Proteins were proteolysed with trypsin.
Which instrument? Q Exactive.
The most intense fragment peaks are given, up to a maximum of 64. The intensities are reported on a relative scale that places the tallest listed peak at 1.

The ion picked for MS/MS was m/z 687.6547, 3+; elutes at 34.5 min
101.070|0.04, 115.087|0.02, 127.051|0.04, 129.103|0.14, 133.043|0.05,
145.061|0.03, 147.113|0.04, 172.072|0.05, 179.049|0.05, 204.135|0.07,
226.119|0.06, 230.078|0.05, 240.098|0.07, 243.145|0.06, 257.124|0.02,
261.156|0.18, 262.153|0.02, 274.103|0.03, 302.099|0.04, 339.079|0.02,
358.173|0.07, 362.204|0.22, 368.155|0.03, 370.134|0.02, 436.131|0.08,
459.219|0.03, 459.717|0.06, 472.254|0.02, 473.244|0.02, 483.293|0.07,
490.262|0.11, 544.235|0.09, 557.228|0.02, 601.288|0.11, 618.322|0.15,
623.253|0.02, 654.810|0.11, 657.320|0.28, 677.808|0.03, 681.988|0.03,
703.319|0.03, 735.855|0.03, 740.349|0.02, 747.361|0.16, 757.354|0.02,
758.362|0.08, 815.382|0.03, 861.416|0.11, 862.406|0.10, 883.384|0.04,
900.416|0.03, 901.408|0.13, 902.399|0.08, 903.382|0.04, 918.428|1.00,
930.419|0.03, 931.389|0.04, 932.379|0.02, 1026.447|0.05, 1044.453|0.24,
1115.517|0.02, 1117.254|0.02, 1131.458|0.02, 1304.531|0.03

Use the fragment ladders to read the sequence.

Charge 3+ and m/z 687.6547 put the neutral mass of the precursor at 2059.942 Da.

Starting from water plus a proton (19.018), the y series reads from the C-terminus:
y1 147.113: +128.095 = K
y2 204.135: +57.022 = G
y3 261.156: +57.021 = G
y4 362.204: +101.048 = T
y5 490.262: +128.058 = Q
y6 618.322: +128.060 = Q
y7 747.361: +129.039 = E
y8 861.416: +114.055 = N
y9 918.428: +57.012 = G
From the final y ion to the full peptide (MH+): 1142.52 = an unread stretch

For the b series, read from the N-terminus and start from a proton (1.007):
b2 243.145: +242.138 = a mass that would fit E + L/I, or K + N
b3 358.173: +115.028 = D
b(n) 544.235: +186.062 = a mass that would fit W, or A + D, or E + G
b(n) 657.320: +113.085 = L/I
b(n) 758.362: +101.042 = T
b(n) 815.382: +57.020 = G
b(n) 930.419: +115.037 = a mass that would fit D
b(n) 1044.453: +114.034 = a mass that would fit N, or G + G

From b 1044.453, y 918.428 and the neutral mass: 99.08 = V

That gives <gap 242.138>D<gap 186.062>LTG<gap 115.037><gap 114.034>VGNEQQTGGK; these steps do not settle the rest. Leu and Ile weigh the same, so both are written L.

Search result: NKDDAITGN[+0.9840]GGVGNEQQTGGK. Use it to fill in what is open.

- NK: calculated 242.138, observed 242.138
- DA: calculated 186.064, observed 186.062
- N[+0.9840]: calculated 115.027, observed 115.037
- GG: calculated 114.043, observed 114.034
The peptide's calculated mass is 2059.941 Da.

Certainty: 98%
Matched peaks:
- 101.070: imm(Q)
- 129.103: y1-H2O
- 147.113: y1
- 172.072: int GN
- 204.135: y2
- 226.119: b2-NH3
- 230.078: int GN[+0.9840]G
- 243.145: b2
- 257.124: int QQ
- 261.156: y3
- 274.103: int TGN[+0.9840]
- 302.099: int DDA
- 358.173: b3
- 362.204: y4
- 459.717: y9++
- 472.254: y5-H2O
- 490.262: y5
- 544.235: b5
- 601.288: y6-NH3
- 618.322: y6
- 657.320: b6
- 681.988: parent-NH3+++
- 740.349: b7-H2O
- 747.361: y7
- 758.362: b7
- 815.382: b8
- 861.416: y8
- 900.416: y9-H2O
- 901.408: y9-NH3
- 918.428: y9
- 930.419: b9
- 1026.447: b11-H2O
- 1044.453: b11